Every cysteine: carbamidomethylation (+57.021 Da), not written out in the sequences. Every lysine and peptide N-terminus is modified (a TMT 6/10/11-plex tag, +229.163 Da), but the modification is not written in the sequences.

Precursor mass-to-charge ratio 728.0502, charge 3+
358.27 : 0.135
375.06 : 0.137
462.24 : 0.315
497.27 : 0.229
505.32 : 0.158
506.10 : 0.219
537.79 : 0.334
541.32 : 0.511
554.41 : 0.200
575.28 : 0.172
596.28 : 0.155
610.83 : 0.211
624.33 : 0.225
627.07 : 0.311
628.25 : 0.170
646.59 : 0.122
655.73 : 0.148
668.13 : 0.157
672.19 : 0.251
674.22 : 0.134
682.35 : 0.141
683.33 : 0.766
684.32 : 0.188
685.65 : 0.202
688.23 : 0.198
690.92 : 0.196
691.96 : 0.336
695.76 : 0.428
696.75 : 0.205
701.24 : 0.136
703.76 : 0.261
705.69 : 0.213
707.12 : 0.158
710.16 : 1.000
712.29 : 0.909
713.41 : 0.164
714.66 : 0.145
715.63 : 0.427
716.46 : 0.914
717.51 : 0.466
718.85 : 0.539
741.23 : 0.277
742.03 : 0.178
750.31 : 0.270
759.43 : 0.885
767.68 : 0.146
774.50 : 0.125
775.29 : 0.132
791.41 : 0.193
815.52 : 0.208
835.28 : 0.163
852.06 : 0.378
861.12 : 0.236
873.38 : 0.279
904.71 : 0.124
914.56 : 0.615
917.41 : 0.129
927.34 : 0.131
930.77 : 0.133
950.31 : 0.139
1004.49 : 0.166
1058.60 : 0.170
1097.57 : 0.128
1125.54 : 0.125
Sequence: PVAWPSQEGQNPSLSSIR
Assignment confidence: 90%
Alternatives: none
Modifications: only the fixed ones
Precursor error: -4.3 ppm
Share of listed intensity explained: 30%
Precursor neutral mass: 2181.129 Da
Residues whose order the peaks leave open: P1-A3, P5-E8, G9-Q10, P12-S13, S16-I17
What each peak is: 375.06 (y3), 462.24 (y4), 497.27 (b3), 575.28 (y5), 683.33 (b4), 684.32 (b4 iso1), 712.29 (b11++), 750.31 (y14++), 759.43 (y7), 852.06 (b14-H2O++), 861.12 (b14++), 873.38 (y8), 904.71 (b15++), 1004.49 (b17++), 1058.60 (y10)

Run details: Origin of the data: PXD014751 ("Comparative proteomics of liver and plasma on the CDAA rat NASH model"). The sample is from Rattus norvegicus. Sample details: strain: Han Wistar (RjHan:WI); time: 12 weeks on diet; diet: CDAA and CSAA animals mixed in one TMT plex. The digest was prepared with trypsin. For these measurements the instrument was Orbitrap Fusion Lumos and fragmentation was done by CID. Fragment masses are of low resolution, good to about 0.5 m/z.